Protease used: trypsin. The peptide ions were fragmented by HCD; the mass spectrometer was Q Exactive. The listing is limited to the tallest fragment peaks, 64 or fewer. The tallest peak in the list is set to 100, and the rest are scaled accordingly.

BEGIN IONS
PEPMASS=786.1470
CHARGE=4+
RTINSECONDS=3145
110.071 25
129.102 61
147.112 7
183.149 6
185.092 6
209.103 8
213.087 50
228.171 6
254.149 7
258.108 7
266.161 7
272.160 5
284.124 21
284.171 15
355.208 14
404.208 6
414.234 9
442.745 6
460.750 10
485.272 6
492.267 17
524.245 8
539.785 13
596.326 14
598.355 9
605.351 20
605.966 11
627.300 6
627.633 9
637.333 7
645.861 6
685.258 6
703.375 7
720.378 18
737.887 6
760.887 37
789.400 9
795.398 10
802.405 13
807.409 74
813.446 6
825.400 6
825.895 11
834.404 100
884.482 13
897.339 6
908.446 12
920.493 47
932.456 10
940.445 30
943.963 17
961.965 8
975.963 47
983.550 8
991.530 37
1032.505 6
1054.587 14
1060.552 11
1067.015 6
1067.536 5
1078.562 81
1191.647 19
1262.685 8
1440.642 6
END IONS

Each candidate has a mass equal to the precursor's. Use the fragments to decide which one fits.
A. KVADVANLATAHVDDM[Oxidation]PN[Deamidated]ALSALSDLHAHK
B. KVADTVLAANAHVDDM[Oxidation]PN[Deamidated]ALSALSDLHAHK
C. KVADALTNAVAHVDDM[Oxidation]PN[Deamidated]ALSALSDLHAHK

C. Count of matched b and y ions: 29 for A, 29 for B and 34 for C.

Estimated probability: 95%
Annotated peaks: 147.112 y1, 284.171 y2, 355.208 y3, 492.267 y4, 605.351 y5, 720.378 y6, 807.409 y7, 404.208 y7^2+, 920.493 y8, 460.750 y8^2+, 991.530 y9, 1078.562 y10, 539.785 y10^2+, 1262.685 y12, 737.887 y14^2+, 228.171 b2, 414.234 b4, 485.272 b5, 598.355 b6, 813.446 b8, 884.482 b9, 442.745 b9^2+, 983.550 b10, 1054.587 b11, 1191.647 b12, 596.326 b12^2+, 645.861 b13^2+, 703.375 b14^2+, 760.887 b15^2+, 834.404 b16^2+, 940.445 b18^2+, 627.300 b18^3+, 975.963 b19^2+, 1032.505 b20^2+, 129.102 y1-H2O, 266.161 y2-H2O, 789.400 y7-H2O, 1060.552 y10-H2O, 825.400 b16-H2O^2+, 825.895 b16-NH3^2+, 1067.015 b21-H2O^2+, 185.092 int PN[Deamidated]-CO, 209.103 int AH, 213.087 int PN[Deamidated], 254.149 int ALS-H2O, 258.108 int ADA, 272.160 int ALS, 284.124 int PN[Deamidated]A, 110.071 immonium H, 627.633 b18^3+ 13C